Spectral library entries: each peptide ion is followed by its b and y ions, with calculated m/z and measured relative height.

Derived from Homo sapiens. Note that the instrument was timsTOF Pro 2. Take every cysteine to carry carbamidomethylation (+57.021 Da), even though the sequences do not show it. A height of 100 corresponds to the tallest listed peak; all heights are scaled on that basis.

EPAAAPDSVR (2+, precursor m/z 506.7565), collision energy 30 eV
361.219 30 y3+
369.177 16 b4+
476.246 30 y4+
573.299 84 y5+
644.336 71 y6+
715.373 100 y7+
786.410 48 y8+
883.463 7 y9+

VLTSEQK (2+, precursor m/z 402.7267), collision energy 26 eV
213.160 6 b2+
275.171 9 y2+
314.207 9 b3+
404.214 12 y3+
491.246 23 y4+
592.294 100 y5+
705.378 32 y6+

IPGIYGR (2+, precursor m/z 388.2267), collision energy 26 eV
268.166 3 b3+
395.204 25 y3+
508.288 27 y4+
565.309 100 y5+
662.362 42 y6+

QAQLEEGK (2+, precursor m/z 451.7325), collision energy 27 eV
200.103 30 b2+
204.134 45 y2+
328.162 12 b3+
333.177 79 y3+
441.246 19 b4+
462.219 59 y4+
575.304 100 y5+
699.331 10 b6+
703.362 64 y6+
756.352 20 b7+
774.399 41 y7+

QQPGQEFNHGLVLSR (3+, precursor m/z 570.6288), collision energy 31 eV
257.124 20 b2+
262.151 20 y2+
354.177 20 b3+
375.235 40 y3+
391.238 42 y7++
411.199 18 b4+
448.259 26 y8++
474.303 56 y4+
521.793 33 y9++
539.257 34 b5+
562.249 25 b10++
586.315 29 y10++
587.388 21 y5+
644.409 100 y6+
650.344 29 y11++
678.855 43 y12++
727.381 88 y13++
781.468 34 y7+
895.511 22 y8+
929.411 23 b8+
1042.579 7 y9+
1171.622 5 y10+

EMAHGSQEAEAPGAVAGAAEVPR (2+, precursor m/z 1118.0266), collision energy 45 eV
371.240 58 y3+
571.320 42 y5+
699.378 21 y7+
770.416 46 y8+
870.341 100 b8+
1070.421 40 b10+
1141.458 77 b11+

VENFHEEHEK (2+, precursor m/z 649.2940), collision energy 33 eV
276.155 72 y2+
343.161 100 b3+
413.214 40 y3+
542.257 30 y4+
627.289 19 b5+
671.299 78 y5+
756.331 54 b6+
808.358 37 y6+
885.374 15 b7+
955.427 57 y7+
1069.470 67 y8+

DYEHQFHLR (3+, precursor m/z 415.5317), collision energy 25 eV
288.203 62 y2+
408.140 29 b3+
419.228 100 y6++
425.262 45 y3+
483.749 90 y7++
545.199 68 b4+
565.281 46 y8++
572.330 68 y4+
700.389 100 y5+

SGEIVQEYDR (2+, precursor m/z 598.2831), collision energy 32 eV
274.103 61 b3+
290.146 4 y2+
387.187 43 b4+
453.209 51 y3+
486.256 12 b5+
582.252 52 y4+
710.310 73 y5+
809.379 100 y6+
922.463 28 y7+
1051.505 15 y8+

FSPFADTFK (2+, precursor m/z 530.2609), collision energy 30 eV
395.229 58 y3+
510.256 39 y4+
581.293 72 y5+
728.361 100 y6+
825.414 75 y7+
912.446 14 y8+
913.409 16 b8+